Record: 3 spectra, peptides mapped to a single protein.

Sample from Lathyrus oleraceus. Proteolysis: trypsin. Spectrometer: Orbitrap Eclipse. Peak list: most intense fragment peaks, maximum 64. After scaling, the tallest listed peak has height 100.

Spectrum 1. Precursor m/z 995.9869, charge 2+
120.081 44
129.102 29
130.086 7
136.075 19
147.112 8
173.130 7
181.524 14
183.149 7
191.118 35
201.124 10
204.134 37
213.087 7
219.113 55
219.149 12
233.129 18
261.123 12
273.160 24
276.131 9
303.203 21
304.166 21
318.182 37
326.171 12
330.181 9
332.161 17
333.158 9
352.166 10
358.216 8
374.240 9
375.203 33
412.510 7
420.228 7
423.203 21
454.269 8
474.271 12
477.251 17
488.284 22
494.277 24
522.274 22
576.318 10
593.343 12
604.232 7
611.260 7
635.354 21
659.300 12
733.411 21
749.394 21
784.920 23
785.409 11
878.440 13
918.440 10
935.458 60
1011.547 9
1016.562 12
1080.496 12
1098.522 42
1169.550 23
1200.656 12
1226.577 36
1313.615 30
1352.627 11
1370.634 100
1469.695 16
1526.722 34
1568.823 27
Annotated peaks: 1370.634: y14, 935.458: y9, 219.113: b2, 120.081: imm F, 1098.522: y10, 318.182: b3, 204.134: y2, 1226.577: y12, 191.118: a2, 1526.722: y16, 375.203: AVFG internal, 1313.615: y13, 129.102: y1-H2O, 494.277: a5, 1169.550: y11, 522.274: b5, 488.284: y5, 304.166: VFG internal, 749.394: y7, 635.354: y6, 303.203: y3, 136.075: imm Y, 1469.695: y15, 878.440: y8, 1352.627: y14-H2O, 918.440: y9-NH3, 374.240: y4, 333.158: FNA internal, 147.112: y1, 130.086: y1-NH3
Putative peptide: FAVFGVGSGAYGENFNAVGK (prob. 0.99)

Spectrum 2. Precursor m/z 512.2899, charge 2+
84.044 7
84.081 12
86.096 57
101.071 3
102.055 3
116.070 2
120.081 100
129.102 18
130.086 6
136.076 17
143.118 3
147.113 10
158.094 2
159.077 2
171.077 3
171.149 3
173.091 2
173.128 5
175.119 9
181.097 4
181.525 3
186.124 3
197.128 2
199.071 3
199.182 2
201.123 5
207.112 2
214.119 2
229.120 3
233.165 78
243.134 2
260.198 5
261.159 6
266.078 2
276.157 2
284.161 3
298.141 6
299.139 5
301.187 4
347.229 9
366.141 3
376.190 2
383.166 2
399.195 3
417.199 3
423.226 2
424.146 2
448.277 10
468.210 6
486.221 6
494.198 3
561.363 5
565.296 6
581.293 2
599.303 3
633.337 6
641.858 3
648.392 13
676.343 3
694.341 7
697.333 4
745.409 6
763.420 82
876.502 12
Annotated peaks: 120.081: imm F, 763.420: y7, 233.165: a2, 86.096: imm L/I, 129.102: y1-H2O, 648.392: y6, 876.502: y8, 84.081: imm K-NH3, 448.277: y4, 147.113: y1, 347.229: y3, 745.409: y7-H2O, 261.159: b2, 130.086: y1-NH3, 201.123: SL internal, 173.128: SL-CO internal, 260.198: y2, 561.363: y5, 229.120: ID internal, 417.199: DSLT internal, 376.190: b3
Putative peptide: FIDSLTSLK (prob. 0.99)

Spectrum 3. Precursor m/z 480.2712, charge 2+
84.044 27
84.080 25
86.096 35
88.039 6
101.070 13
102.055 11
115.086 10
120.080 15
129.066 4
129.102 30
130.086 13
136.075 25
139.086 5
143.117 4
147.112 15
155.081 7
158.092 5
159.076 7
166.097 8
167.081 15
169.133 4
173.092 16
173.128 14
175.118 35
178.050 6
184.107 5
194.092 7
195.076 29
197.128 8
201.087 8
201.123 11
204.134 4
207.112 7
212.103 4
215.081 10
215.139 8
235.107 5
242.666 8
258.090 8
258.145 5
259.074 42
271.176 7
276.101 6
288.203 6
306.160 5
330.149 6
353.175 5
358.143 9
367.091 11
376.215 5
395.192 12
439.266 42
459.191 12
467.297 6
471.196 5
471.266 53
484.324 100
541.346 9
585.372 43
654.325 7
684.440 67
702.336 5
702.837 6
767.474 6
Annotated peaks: 484.324: y4, 684.440: y6, 471.266: parent-H2O++, 585.372: y5, 259.074: b2-NH3, 175.118: y1, 86.096: imm L/I, 84.044: imm Q-NH3, 173.128: VT-CO internal, 101.070: a1, 459.191: b4-NH3, 201.123: VT internal, 358.143: b3-NH3, 258.090: b2-H2O, 242.666: y4++, 197.128: PV internal, 271.176: y2-NH3, 654.325: b6-H2O, 288.203: y2, 276.101: b2, 767.474: y7-CH4SO, 467.297: y4-NH3, 158.092: y1-NH3, 169.133: PV-CO internal, 212.103: b2-CH4SO
Putative peptide: QM(+15.99)VTPVIR (prob. 0.99)

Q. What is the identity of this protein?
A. tRNA 4-demethylwyosine synthase (AdoMet-dependent) (KIW84_060206, A0A9D4W1X3, Pisum sativum).

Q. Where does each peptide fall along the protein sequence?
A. FAVFGVGSGAYGENFNAVGK (138-157), QMVTPVIR (268-275), FIDSLTSLK (470-478).

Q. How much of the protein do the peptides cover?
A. 6% of the sequence (37 out of 644 residues).